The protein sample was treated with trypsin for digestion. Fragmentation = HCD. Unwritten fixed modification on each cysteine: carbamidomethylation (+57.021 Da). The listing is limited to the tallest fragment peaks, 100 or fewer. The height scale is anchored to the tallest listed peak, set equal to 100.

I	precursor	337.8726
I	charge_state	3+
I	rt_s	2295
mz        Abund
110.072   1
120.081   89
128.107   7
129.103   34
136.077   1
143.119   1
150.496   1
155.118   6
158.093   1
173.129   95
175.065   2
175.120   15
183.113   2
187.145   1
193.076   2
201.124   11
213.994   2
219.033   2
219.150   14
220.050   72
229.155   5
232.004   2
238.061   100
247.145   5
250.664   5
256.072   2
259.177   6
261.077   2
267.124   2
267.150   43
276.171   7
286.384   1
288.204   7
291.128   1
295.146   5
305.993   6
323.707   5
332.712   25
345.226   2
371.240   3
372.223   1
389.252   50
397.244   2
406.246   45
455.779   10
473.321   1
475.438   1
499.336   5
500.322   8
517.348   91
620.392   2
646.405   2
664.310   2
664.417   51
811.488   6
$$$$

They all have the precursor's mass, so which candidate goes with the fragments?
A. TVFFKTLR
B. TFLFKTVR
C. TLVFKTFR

Choose A, TVFFKTLR. For the b and y ions, the match counts are 11 for A, 2 for B and 3 for C.

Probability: 0.99
Marked peaks:
a2	173.129
y4	517.348
Imm-F	120.081
y5	664.417
y3	389.252
y6++	406.246
FF-CO internal	267.150
y5++	332.712
y1	175.120
VF-CO internal	219.150
b2	201.124
y7++	455.779
y4-NH3	500.322
y2	288.204
FK internal	276.171
y4++	259.177
y6	811.488
y5-H2O++	323.707
VF internal	247.145
FF internal	295.146
y4-NH3++	250.664
y4-H2O	499.336
y3-H2O	371.240
y6-H2O++	397.244
y5-H2O	646.405
b2-H2O	183.113
y3-NH3	372.223
y1-NH3	158.093